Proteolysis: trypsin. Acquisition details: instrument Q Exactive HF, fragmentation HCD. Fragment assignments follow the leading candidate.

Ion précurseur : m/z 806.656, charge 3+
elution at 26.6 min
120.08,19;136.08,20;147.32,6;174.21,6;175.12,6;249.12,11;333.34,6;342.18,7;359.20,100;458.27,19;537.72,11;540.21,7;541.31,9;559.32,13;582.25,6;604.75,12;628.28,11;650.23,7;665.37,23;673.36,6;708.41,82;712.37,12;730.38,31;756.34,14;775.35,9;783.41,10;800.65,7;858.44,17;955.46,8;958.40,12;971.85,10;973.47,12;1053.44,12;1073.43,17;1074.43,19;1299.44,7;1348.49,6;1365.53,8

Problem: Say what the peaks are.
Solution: 175.12 -> y1+ +R | 359.20 -> y3+ +PS | 458.27 -> y4+ +V | 559.32 -> y5+ +T | 673.36 -> y6+ +N | 730.38 -> y7+ +G | 858.44 -> y9+ +GA | 973.47 -> y10+ +D | 249.12 -> b2+ +FT | 628.28 -> b6+ | 756.34 -> b7+ +Q | 958.40 -> b9+ +SD | 1073.43 -> b10+ +D | 342.18 -> y3-NH3+ | 541.31 -> y5-H2O+ | 712.37 -> y7-H2O+ | 783.41 -> y8-H2O+ | 955.46 -> y10-H2O+ | 540.21 -> b5-NH3+ | 1299.44 -> b11-NH3+ | 971.85 -> b18-H2O++ | 800.65 -> parent-H2O+++ | 120.08 -> F immonium | 136.08 -> Y immonium | 1074.43 -> b10+ M+1

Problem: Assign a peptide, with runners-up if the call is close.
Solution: FTGNHAQSDDY(ph)EDGAGNTVPSR (fairly confident, 90%)

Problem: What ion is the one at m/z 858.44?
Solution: At m/z 858.44: y9+, corresponding to the last 9 residues (GAGNTVPSR), charge 1+.